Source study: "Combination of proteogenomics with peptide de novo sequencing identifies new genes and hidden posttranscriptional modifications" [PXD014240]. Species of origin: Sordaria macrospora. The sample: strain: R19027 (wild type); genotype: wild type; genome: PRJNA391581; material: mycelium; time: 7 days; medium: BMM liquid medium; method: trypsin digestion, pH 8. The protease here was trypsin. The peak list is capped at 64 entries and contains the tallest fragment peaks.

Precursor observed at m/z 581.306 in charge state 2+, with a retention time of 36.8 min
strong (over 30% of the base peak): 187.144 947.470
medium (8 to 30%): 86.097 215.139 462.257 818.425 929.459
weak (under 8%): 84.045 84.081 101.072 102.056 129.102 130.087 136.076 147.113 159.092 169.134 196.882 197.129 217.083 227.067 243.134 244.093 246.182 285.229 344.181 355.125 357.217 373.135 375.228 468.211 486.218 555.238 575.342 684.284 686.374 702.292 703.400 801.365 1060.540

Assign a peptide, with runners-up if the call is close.
TLEN[Deamidated]LKEEGK
Estimated probability: 99%
Alternative assignments: none found

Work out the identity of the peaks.
a2 187.144, y8 947.470, b2 215.139, y7 818.425, immonium L/I 86.097, y8-H2O 929.459, y6 703.400, y1 147.113, y1-H2O 129.102, y6-NH3 686.374, internal LE 243.134, immonium E-H2O 84.045, y1-NH3 130.087, b2-H2O 197.129, b3 344.181, immonium E 102.056, immonium K-NH3 84.081